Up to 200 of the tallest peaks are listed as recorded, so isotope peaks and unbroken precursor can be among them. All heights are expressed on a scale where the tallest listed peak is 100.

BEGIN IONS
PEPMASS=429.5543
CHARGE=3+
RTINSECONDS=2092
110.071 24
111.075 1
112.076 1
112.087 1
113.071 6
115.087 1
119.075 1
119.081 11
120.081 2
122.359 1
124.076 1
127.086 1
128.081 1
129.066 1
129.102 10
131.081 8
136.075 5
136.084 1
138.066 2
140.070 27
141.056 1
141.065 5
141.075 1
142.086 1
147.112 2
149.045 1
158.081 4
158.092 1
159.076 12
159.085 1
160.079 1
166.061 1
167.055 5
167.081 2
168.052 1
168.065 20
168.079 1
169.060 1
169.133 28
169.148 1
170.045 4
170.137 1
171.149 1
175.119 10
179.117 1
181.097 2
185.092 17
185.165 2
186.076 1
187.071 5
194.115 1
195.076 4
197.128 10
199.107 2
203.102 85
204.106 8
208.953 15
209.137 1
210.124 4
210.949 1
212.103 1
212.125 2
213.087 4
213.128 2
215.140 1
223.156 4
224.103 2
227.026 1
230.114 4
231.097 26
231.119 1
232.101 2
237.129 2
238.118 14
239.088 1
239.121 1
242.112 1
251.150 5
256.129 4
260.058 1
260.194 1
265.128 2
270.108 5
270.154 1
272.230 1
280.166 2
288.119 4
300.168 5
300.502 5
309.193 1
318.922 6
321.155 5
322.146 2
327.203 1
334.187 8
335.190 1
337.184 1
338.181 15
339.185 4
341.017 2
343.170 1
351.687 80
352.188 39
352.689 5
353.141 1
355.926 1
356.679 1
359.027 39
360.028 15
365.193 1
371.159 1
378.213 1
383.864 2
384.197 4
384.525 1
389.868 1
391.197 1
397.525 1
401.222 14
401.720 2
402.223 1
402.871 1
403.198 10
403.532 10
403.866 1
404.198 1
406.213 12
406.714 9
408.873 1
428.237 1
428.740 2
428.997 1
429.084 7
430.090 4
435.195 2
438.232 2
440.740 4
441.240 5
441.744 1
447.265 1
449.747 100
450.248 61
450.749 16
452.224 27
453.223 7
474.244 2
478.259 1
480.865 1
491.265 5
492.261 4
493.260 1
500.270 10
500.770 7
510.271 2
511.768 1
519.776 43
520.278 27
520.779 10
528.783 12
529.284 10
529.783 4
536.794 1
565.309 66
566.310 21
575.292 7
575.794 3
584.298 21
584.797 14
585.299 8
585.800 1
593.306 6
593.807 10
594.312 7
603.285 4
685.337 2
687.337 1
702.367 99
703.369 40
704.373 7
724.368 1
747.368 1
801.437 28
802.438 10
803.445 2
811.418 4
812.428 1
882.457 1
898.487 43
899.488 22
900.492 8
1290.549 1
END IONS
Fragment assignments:
175.119: y1 +R
338.181: y2 +Y
452.224: y3 +N
565.309: y4 +L
702.367: y5 +H
351.687: y5 2+
801.437: y6 +V
401.222: y6 2+
898.487: y7 +P
449.747: y7 2+
500.270: y8 2+ +T
528.783: y9 2+ +G
593.306: y10 2+ +Q(+0.98)
231.097: b2 +TQ(+0.98)
288.119: b3 +G
158.092: y1-NH3
321.155: y2-NH3
435.195: y3-NH3
685.337: y5-NH3
343.170: y5-NH3 2+
491.265: y8-H2O 2+
519.776: y9-H2O 2+
584.298: y10-H2O 2+
213.087: b2-H2O
270.108: b3-H2O
371.159: b4-H2O
203.102: a2
131.081: int(GT-CO)
141.065: int(GT-H2O)
159.076: int(GT)
169.133: int(PV-CO)
181.097: int(TP-H2O)
187.071: int(Q(+0.98)G)
197.128: int(PV)
199.107: int(TP)
223.156: int(HL-CO)
238.118: int(GTP-H2O)
251.150: int(HL)
256.129: int(GTP)
334.187: int(PVH)
365.193: int(HLN)
391.197: int(LNY)
110.071: immonium H
112.087: immonium R-NH3
136.075: immonium Y
111.075: immonium H iso1
160.079: int(GT) iso1
170.137: int(PV-CO) iso1
204.106: a2 iso1
232.101: b2 iso1
239.121: int(GTP-H2O) iso1
335.190: int(PVH) iso1
339.185: y2 iso1
352.188: y5 2+ iso1
352.689: y5 2+ iso2
401.720: y6 2+ iso1
402.223: y6 2+ iso2
450.248: y7 2+ iso1
450.749: y7 2+ iso2
453.223: y3 iso1
500.770: y8 2+ iso1
520.278: y9-H2O 2+ iso1
520.779: y9-H2O 2+ iso2
529.284: y9 2+ iso1
529.783: y9 2+ iso2
566.310: y4 iso1
584.797: y10-H2O 2+ iso1
585.299: y10-H2O 2+ iso2
585.800: y10-H2O 2+ iso3
703.369: y5 iso1
704.373: y5 iso2
802.438: y6 iso1
803.445: y6 iso2
899.488: y7 iso1
900.492: y7 iso2
Assignment: TQ(+0.98)GTPVHLNYR
Reliability: 99%
Theoretical neutral mass: 1285.6415 Da; Precursor error: -0.3 ppm; Share of listed intensity explained: 75%; Cleavages seen: 10 of 10; Neutral mass: 1285.641 Da; Residues the ladder does not order: none

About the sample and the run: The specimen is from Homo sapiens. Cleaved with trypsin. Peptides were fragmented with HCD.